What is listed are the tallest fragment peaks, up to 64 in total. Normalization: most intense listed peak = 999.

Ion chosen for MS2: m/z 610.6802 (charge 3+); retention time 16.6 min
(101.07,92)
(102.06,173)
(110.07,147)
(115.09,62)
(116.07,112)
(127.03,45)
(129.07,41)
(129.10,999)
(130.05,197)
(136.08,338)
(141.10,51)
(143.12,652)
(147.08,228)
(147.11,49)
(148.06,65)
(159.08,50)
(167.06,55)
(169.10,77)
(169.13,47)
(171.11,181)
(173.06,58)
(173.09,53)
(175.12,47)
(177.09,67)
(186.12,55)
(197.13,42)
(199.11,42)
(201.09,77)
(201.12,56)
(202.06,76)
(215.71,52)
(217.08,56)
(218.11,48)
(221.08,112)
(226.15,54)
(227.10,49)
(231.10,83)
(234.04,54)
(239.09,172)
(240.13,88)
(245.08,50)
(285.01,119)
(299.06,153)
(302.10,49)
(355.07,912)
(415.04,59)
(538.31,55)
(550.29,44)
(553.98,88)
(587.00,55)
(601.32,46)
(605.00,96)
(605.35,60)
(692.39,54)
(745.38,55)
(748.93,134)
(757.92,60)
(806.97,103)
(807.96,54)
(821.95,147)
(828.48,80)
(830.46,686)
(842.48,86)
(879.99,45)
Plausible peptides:
- AVYLRKPEKERIEAQ	99%
PTMs: none; Share of listed intensity explained: 43%; Measured neutral mass: 1829.019 Da
Identified fragments: 147.08 -> y1+ +Q; 218.11 -> y2+ +A; 745.38 -> y6+; 550.29 -> y9++ +PEK; 692.39 -> y11++ +RK; 748.93 -> y12++ +L; 830.46 -> y13++ +Y; 553.98 -> y13+++; 587.00 -> y14+++ +V; 171.11 -> b2+ +AV; 806.97 -> b13++; 842.48 -> b14++ +A; 129.07 -> y1-H2O+; 130.05 -> y1-NH3+; 201.09 -> y2-NH3+; 821.95 -> y13-NH3++; 143.12 -> a2+; 605.00 -> precursor-NH3+++; 101.07 -> immonium Q; 102.06 -> immonium E; 136.08 -> immonium Y

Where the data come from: Species of origin: Siniperca chuatsi. The study profiles the peptidome of Chouguiyu, a traditional fermented mandarin fish, after 0, 4 and 8 days of fermentation, with three samples per time point. It aims to identify ACE inhibitory peptides, their precursor proteins, and the microbes whose proteases may form them. Sample conditions: material: fermented fish (Chouguiyu); treatment: spontaneous fermentation; time: 8 days fermentation; extract: peptide extract (0.01 M HCl, ethanol deproteinised). Enzyme: none (no digestion step). Instrument = Q Exactive HF; fragmentation = HCD.